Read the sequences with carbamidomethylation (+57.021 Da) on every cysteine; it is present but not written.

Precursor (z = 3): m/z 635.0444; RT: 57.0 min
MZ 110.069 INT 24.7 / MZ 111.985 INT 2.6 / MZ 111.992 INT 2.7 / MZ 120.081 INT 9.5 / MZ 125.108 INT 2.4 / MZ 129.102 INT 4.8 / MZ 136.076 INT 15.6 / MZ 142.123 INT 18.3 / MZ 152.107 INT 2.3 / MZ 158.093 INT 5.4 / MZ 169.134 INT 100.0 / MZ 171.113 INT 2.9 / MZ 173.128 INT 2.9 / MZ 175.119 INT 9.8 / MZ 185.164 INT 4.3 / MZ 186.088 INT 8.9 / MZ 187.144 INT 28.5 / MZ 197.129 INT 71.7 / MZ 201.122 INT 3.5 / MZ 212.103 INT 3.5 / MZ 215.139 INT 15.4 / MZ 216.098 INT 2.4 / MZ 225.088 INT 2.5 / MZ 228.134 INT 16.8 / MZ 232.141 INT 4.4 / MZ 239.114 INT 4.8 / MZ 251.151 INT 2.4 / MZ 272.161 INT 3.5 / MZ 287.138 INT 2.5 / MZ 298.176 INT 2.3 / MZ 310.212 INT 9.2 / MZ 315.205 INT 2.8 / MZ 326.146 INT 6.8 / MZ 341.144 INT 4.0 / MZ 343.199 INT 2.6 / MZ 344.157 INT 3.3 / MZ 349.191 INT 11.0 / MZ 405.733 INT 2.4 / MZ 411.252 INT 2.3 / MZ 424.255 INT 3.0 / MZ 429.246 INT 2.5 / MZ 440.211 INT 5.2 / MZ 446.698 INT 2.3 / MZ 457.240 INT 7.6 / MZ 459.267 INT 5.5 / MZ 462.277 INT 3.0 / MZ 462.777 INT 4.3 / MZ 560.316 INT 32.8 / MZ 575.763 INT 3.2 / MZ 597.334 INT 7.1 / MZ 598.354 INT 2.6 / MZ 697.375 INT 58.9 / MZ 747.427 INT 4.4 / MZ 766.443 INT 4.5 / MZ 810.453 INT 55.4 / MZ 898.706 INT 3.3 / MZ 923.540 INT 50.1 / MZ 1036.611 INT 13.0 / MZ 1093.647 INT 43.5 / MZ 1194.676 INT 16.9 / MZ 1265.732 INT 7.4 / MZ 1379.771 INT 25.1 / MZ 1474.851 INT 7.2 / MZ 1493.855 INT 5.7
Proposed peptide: ITPVINATGIILHTNLGR
Reliability: 0.99
Alternatives: none in contention
Modified residues: none; Explained intensity: 70%; Backbone bonds with an ion: 13 of 17; Order not shown by the fragments: I1-T2, P3-V4, T8-G9, N15-L16
Assignments: 197.129: b2-18 | 697.375: y6 | 810.453: y7 | 923.540: y8 | 1093.647: b11 | 560.316: y5 | 187.144: a2 | 1379.771: y13 | 110.069: imm(H) | 1194.676: y11 | 228.134: internal IN | 215.139: b2 | 1036.611: y9 | 349.191: y6^2+ | 175.119: y1 | 310.212: internal PVI | 186.088: internal NA | 1265.732: y12 | 1474.851: y14-18 | 459.267: y4 | 158.093: y1-17 | 239.114: internal HT | 232.141: y2 | 272.161: internal TGI | 344.157: internal NATG | 462.277: y8^2+ | 424.255: internal PVIN | 171.113: internal GI | 343.199: internal ATGI | 251.151: internal LH | 216.098: internal TN | 405.733: y7^2+ | 298.176: internal TPV | 411.252: b4

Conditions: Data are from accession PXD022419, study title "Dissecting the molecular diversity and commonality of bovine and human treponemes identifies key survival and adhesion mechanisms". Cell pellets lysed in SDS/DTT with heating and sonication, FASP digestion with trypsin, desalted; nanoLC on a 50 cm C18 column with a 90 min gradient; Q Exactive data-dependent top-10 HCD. Experimental condition: organism: Treponema pedis; material: cell pellet. Proteolytic enzyme: trypsin. For these measurements the instrument was Q Exactive.